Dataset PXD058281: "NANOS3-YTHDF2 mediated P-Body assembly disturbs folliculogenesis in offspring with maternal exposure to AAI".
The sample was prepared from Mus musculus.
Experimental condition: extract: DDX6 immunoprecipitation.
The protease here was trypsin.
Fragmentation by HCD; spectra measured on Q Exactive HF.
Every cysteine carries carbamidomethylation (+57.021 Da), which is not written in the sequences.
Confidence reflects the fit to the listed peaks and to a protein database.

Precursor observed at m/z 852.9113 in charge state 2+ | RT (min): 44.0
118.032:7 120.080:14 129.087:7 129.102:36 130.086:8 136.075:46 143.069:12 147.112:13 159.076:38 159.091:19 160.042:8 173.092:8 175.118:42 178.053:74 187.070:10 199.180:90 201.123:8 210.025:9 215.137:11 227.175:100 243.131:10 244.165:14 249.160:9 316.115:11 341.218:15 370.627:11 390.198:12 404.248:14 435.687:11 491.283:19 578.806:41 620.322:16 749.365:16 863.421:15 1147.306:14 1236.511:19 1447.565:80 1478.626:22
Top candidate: LLLEEDENEESGSIK (0.99)
Modifications: none
Share of listed intensity explained: 39%
Cleavages seen: 7 of 14
Source protein: DnaJ heat shock protein family (Hsp40) member C13 (Dnajc13, D4AFX7)
Species: Mus musculus
Order not shown by the fragments: L3-E4, E5-N8, G12-I14
Fragment annotation: 227.175 (b2+); 199.180 (a2+); 129.102 (y1-H2O+); 1478.626 (y13+); 1236.511 (y11+); 491.283 (y5+); 749.365 (y7+); 620.322 (y6+); 404.248 (y4+); 147.112 (y1+); 130.086 (y1-NH3+)